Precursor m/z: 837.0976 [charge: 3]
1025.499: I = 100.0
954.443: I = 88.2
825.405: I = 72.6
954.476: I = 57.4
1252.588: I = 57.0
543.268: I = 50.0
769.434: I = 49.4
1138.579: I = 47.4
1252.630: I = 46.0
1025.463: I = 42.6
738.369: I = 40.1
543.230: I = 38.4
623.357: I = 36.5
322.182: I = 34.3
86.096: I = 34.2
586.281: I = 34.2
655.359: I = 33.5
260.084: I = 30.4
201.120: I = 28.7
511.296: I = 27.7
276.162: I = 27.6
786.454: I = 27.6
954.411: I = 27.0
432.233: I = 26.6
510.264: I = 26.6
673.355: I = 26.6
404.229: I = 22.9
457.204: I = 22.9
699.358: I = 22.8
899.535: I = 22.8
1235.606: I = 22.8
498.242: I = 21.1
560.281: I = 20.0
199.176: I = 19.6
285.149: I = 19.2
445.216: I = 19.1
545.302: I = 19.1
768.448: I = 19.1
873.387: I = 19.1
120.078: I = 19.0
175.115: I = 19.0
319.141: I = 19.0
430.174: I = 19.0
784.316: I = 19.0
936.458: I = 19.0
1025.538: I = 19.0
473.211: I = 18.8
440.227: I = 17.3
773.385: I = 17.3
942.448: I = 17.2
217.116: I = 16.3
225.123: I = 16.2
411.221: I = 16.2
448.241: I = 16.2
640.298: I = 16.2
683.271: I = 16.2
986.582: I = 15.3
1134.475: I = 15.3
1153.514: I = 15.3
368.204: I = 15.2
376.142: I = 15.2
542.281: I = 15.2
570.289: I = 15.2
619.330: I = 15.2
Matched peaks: 86.096 (Imm-L/I); 120.078 (Imm-F); 276.162 (y2); 319.141 (int(FGN)); 430.174 (b4-NH3); 510.264 (y4); 542.281 (b5-H2O); 560.281 (b5); 623.357 (y5); 655.359 (b6-H2O); 673.355 (b6); 738.369 (y6); 768.448 (b7-H2O); 769.434 (b7-NH3); 786.454 (b7); 825.405 (y7); 899.535 (b8); 936.458 (y8-H2O); 954.443 (y8); 986.582 (b9); 1025.499 (y9); 1138.579 (y10); 1235.606 (y11-NH3); 1252.630 (y11)
Best candidate: QFGNILILSGDVNLAESDLAYTR - 99%
Calculated mass: 2508.2860 Da
Mass error: -6.0 ppm
Share of listed intensity explained: 47%
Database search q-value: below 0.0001
Protein match: Spermine synthase (SMS, P52788)
Residues: 157-179
Taxon: Homo sapiens

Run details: Sample source (organism): Homo sapiens. Recorded for this sample: material: induced pluripotent stem cells; strain: 32R1-P32. Protein digestion was performed with trypsin. Instrument of acquisition: TripleTOF 5600.